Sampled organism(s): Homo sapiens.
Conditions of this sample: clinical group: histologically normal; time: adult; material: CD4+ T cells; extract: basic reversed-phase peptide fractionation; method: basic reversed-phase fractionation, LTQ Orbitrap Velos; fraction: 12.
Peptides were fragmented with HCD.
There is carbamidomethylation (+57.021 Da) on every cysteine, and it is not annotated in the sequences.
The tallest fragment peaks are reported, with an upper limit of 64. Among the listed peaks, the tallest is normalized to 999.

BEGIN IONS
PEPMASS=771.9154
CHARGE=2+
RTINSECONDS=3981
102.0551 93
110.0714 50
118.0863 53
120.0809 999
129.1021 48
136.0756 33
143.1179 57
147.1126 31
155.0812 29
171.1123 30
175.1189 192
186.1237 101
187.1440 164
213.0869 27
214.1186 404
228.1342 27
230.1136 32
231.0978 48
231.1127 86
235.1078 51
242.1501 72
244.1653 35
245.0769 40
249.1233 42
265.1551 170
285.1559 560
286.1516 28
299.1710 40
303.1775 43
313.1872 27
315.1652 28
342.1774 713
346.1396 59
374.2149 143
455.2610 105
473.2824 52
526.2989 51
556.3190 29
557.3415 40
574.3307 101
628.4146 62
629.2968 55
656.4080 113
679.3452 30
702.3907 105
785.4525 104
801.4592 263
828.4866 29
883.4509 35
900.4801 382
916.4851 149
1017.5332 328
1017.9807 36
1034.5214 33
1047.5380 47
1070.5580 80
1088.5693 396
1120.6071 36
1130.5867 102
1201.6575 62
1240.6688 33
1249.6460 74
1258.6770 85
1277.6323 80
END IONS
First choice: (carb)-GLAGLATDVQTVAQR
Conf.: 0.99
Theoretical neutral mass: 1541.8162 Da; Protein: Proteasome subunit beta type-3 (PSMB3, P49720)
Marked peaks: {"143.1179": "internal-GL-CO", "171.1123": "internal-GL", "175.1189": "y1", "186.1237": "a2", "214.1186": "b2", "228.1342": "internal-VQ", "230.1136": "internal-QT", "242.1501": "internal-LAG", "285.1559": "b3", "286.1516": "y2-NH3", "299.1710": "internal-VAQ", "303.1775": "y2", "313.1872": "internal-AGLA", "342.1774": "b4", "374.2149": "y3", "455.2610": "b5", "473.2824": "y4", "526.2989": "b6", "556.3190": "y5-H2O", "574.3307": "y5", "702.3907": "y6", "801.4592": "y7", "916.4851": "y8", "1017.5332": "y9", "1070.5580": "b11", "1088.5693": "y10", "1201.6575": "y11", "1258.6770": "y12"}